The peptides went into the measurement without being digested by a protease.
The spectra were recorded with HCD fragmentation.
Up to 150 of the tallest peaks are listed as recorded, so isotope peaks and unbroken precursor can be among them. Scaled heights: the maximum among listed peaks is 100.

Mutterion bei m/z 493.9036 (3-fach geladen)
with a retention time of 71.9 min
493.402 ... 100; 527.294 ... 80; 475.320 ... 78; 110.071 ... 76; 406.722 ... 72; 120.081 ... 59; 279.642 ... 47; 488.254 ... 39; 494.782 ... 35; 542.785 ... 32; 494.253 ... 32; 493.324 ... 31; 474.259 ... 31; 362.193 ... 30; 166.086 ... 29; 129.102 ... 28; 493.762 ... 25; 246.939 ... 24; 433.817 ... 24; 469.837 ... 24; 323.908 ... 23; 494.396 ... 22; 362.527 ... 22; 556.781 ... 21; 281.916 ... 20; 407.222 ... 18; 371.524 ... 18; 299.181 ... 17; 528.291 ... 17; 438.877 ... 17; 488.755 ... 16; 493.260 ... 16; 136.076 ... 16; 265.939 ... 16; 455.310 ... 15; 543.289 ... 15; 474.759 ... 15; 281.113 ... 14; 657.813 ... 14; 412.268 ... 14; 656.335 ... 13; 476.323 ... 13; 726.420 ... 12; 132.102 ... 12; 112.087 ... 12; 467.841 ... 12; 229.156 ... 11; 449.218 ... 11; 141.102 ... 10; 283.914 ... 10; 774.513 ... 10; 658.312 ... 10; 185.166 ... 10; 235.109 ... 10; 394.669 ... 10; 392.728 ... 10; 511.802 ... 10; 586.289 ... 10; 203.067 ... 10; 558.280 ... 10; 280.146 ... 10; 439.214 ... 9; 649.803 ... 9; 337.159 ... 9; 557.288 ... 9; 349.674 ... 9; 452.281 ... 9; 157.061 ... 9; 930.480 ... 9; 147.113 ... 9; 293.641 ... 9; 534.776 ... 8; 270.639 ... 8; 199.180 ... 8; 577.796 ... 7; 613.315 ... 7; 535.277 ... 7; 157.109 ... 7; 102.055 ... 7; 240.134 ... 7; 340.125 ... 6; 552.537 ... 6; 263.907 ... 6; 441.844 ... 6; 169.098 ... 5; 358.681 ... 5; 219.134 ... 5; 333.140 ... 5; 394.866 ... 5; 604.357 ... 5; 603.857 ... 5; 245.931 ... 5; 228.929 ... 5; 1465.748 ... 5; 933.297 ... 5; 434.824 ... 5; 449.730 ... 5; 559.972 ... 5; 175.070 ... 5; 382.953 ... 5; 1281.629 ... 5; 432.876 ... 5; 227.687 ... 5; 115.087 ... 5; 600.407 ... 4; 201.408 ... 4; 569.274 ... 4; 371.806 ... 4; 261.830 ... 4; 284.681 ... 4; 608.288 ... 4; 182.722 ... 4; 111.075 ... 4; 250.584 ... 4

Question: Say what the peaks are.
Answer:
102.055 E immonium
110.071 H immonium
111.075 H immonium isotope
112.087 R-NH3 immonium
120.081 F immonium
136.076 Y immonium
166.086 y1+
281.113 y2+
299.181 b3+
340.125 HSD internal
406.722 b7++
407.222 b7++ isotope
412.268 b4+
449.218 ERY internal
488.254 b8++
488.755 b8++ isotope
527.294 b5+
556.781 b9++
557.288 b9++ isotope
656.335 b6+
657.813 b11++
658.312 b11++ isotope

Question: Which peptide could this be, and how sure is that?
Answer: RAALDERYHSDF
ID confidence: 99%
Alternatives: n/a

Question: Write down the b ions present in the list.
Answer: b3, b4, b5, b6, b7, b8, b9 and b11.